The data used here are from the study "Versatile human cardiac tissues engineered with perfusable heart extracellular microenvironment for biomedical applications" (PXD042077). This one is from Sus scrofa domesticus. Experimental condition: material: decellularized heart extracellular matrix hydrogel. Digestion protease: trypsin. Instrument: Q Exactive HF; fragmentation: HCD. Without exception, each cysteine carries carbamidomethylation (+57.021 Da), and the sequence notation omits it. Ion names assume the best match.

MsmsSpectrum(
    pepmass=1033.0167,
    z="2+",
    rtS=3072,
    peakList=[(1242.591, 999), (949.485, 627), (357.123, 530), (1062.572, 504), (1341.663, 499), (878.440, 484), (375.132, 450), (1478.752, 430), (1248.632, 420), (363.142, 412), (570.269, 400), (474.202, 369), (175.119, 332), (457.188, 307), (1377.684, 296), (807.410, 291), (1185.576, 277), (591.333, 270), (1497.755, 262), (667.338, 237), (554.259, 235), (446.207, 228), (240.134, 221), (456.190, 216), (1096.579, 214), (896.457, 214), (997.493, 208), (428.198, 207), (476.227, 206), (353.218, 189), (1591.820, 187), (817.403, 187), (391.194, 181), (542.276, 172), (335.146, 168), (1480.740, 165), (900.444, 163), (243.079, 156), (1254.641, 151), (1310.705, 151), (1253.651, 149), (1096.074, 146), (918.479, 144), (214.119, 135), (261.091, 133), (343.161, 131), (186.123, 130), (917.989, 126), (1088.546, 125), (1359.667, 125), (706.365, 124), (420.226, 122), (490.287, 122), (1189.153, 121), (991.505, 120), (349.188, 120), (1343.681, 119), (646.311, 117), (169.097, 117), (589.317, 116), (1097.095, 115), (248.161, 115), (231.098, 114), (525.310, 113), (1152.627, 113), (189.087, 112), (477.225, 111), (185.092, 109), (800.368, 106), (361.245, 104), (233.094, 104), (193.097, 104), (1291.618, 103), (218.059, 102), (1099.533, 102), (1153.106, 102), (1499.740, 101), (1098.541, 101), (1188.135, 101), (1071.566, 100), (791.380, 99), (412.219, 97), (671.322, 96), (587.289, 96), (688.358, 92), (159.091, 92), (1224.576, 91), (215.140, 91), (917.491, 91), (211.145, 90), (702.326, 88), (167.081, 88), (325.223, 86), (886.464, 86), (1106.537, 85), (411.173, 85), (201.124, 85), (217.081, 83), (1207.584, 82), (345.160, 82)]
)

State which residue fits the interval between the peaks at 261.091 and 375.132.
The interval measures 114.041 and matches asparagine (N), residue mass 114.043.

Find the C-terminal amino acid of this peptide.
K, that is, lysine.

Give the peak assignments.
y2 = 248.161, y3 = 361.245, y4 = 490.287, y5 = 591.333, y6 = 706.365, y7 = 807.410, y8 = 878.440, y9 = 949.485, y10 = 1062.572, y11 = 1248.632, y12 = 1377.684, y13 = 1478.752, y14 = 1591.820, b2 = 261.091, b3 = 375.132, b4 = 474.202, b5 = 587.289, b12 = 1359.667, y6-H2O = 688.358, b2-H2O = 243.079, b3-H2O = 357.123, b4-H2O = 456.190, b5-NH3 = 570.269, b9-H2O = 1098.541, b9-NH3 = 1099.533, b12-H2O = 1341.663, a2 = 233.094, a4 = 446.207, internal MNV = 345.160, imm. W = 159.091

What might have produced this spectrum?
EMNVLTEWLAATDTELTK
Confidence: 99%
Probable second peptide in the scan: GCPAALPLSNLYETLGVVGSTTTQLYTDR, charge 3, m/z 1033.19; its peaks: y1 = 175.119, b2 = 218.059, y3 = 391.194, b5 = 457.188, y4 = 554.259, y5 = 667.338, y8 = 997.493, y10 = 1185.576, y11 = 1242.591, y14 = 1497.755